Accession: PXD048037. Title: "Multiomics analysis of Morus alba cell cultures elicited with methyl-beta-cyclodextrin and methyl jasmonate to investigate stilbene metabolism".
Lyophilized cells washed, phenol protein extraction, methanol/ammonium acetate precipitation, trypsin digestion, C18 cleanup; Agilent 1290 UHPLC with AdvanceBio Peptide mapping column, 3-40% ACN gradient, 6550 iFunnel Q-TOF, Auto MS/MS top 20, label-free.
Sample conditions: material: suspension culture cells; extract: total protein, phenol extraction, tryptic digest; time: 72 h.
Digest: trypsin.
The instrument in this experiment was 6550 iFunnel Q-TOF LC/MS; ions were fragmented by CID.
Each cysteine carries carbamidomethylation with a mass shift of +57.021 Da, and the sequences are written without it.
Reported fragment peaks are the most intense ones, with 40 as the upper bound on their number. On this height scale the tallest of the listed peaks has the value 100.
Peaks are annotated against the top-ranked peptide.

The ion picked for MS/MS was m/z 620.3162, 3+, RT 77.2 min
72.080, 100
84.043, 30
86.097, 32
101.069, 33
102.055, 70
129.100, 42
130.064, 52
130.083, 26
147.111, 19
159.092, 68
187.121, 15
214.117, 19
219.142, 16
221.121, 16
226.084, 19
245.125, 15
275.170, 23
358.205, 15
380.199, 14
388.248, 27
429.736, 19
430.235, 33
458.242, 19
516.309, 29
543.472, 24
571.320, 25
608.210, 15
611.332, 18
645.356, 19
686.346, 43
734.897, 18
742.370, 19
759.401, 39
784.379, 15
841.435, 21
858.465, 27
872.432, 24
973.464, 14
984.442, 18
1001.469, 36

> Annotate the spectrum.
147.111 is y1 | 275.170 is y2 | 516.309 is y4 | 645.356 is y5 | 759.401 is y6 | 380.199 is y6^2 | 858.465 is y7 | 429.736 is y7^2 | 458.242 is b4 | 571.320 is b5 | 686.346 is b6 | 872.432 is b7 | 1001.469 is b8 | 129.100 is y1-H2O | 742.370 is y6-NH3 | 841.435 is y7-NH3 | 984.442 is b8-NH3 | 214.117 is int VN | 72.080 is Imm-V | 84.043 is Imm-E-H2O | 86.097 is Imm-L/I | 101.069 is Imm-Q | 102.055 is Imm-E | 159.092 is Imm-W

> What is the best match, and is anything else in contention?
NPVFLDWEVNEQLQK, 0.98

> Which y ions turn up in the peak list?
y1, y2, y4, y5, y6 and y7.

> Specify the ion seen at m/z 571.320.
m/z 571.320 represents b5, namely the first 5 residues (NPVFL), charge 1+.

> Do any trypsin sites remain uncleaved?
Zero.